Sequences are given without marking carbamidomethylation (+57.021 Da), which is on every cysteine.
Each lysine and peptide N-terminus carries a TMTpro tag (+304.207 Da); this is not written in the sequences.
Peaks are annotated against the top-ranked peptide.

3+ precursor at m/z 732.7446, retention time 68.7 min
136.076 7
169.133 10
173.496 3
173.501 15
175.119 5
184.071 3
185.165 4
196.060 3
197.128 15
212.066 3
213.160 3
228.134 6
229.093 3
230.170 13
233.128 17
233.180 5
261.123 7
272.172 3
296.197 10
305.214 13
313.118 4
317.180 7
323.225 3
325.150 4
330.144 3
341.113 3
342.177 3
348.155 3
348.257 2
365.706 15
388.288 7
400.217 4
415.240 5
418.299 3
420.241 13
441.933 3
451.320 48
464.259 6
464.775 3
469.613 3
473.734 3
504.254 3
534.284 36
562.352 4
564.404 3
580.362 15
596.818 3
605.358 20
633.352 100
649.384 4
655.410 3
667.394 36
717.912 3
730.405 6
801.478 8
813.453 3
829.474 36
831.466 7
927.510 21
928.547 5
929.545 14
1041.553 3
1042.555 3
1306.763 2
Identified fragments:
  451.320 y1 +K
  580.362 y2 +E
  667.394 y3 +S
  927.510 y5 +PY
  464.259 y5^2+
  1041.553 y6 +N
  420.241 b1 +D
  534.284 b2 +N
  633.352 b3 +V
  730.405 b4 +P
  829.474 b5 +V
  928.547 b6 +V
  562.352 y2-18
  649.384 y3-18
  605.358 a3
  801.478 a5
  169.133 int. VP-28
  185.165 int. VL-28
  197.128 int. VP
  213.160 int. VL
  228.134 int. LN
  229.093 int. NN
  233.128 int. PY-28
  261.123 int. PY
  296.197 int. VPV
  330.144 int. PYS-18
  342.177 int. LNN
  348.155 int. PYS
  136.076 imm. Y
  305.214 tag ion
  1042.555 y6 isotope
Candidate peptides:
* DNVPVVLNNPYSEK | 99%
Modified residues: only the fixed ones; Chemical formula: C86[13C]14H160N20[15N]4O30; Intensity explained: 74%; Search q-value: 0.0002; Measured neutral mass: 2195.212 Da

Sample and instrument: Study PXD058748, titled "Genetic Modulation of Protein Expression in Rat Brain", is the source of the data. Species of origin: Rattus norvegicus. Recorded for this sample: material: whole brain. Digestion protease: trypsin. Instrument = Orbitrap Fusion; fragmentation = HCD.